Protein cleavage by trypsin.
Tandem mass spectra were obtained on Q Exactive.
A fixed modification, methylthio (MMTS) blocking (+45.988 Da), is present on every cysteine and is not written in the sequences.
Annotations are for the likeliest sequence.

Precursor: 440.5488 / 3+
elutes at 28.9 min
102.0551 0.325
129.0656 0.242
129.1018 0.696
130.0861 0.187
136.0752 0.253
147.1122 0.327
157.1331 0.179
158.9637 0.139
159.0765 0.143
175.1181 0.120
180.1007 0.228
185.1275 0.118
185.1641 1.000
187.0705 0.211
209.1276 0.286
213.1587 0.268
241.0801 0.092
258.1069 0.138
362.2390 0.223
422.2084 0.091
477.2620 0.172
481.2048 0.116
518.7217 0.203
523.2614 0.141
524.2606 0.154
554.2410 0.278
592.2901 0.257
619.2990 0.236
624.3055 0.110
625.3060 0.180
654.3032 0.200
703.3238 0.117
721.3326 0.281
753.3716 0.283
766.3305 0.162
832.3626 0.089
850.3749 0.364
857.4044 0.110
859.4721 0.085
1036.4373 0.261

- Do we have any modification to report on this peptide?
  The answer is no.

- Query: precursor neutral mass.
  With 1.00728 as the proton mass, (m/z − 1.00728) × 3 = 1318.625 Da.

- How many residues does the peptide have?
  12 residues.

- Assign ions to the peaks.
  y1+ +K (147.1122), y3+ +SK (362.2390), y4+ +D (477.2620), y5+ +D (592.2901), y6+ +E (721.3326), y7+ +E (850.3749), y9+ +GE (1036.4373), y9++ (518.7217), y10++ +A (554.2410), b2+ +VL (213.1587), y1-H2O+ (129.1018), y1-NH3+ (130.0861), y6-H2O+ (703.3238), y7-H2O+ (832.3626), y8-H2O++ (481.2048), a2+ (185.1641), internal AG (129.0656), internal LA-CO (157.1331), internal GE-CO (159.0765), internal LA (185.1275), internal GE (187.0705), internal AGE (258.1069), immonium E (102.0551)

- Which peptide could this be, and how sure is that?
    VLAGEEEDDSKK [0.99]

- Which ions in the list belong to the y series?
  y1, y3, y4, y5, y6, y7, y9 and y10.

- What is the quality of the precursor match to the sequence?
  The theoretical value, m/z 440.5490, yields a relative error of -0.5 ppm.